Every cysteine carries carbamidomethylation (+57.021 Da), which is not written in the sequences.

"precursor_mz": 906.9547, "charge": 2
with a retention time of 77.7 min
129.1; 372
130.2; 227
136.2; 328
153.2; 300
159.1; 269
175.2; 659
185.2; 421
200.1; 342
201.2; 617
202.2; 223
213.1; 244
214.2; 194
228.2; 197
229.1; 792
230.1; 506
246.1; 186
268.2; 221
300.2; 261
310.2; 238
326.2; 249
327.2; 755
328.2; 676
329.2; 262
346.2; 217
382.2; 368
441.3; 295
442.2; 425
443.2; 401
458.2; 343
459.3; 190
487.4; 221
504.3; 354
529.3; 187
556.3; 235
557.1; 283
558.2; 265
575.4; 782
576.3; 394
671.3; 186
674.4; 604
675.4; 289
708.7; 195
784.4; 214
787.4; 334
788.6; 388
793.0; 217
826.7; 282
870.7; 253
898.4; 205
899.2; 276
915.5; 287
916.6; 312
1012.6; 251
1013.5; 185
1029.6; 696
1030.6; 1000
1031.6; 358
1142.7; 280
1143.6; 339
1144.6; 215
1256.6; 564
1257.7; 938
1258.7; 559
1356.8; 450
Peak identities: {"175.2": "y1", "213.1": "b2-NH3", "310.2": "b3-NH3", "327.2": "b3", "441.3": "b4-NH3", "458.2": "b4", "487.4": "y4-NH3", "504.3": "y4", "529.3": "a5", "557.1": "b5", "575.4": "y5", "576.3": "y5 isotope", "671.3": "b6", "674.4": "y6", "675.4": "y6 isotope", "784.4": "b7", "787.4": "y7", "915.5": "y8", "1012.6": "y9-NH3", "1013.5": "y9-NH3 isotope", "1029.6": "y9", "1142.7": "y10", "1256.6": "y11"}
Suggested sequence: NDPMVNINQLVANNTR (very strong, 99%)
Elemental formula: C74H125N25O26S
Monoisotopic mass: 1811.8948 Da
Bond coverage: 11 of 15
Neutral mass: 1811.895 Da

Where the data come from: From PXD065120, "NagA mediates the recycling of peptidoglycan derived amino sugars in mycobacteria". The sample was sourced from Mycolicibacterium smegmatis. Peptides were produced with trypsin as the protease. Mass spectrometer used: Orbitrap Fusion. Fragment tolerance: 0.5 m/z.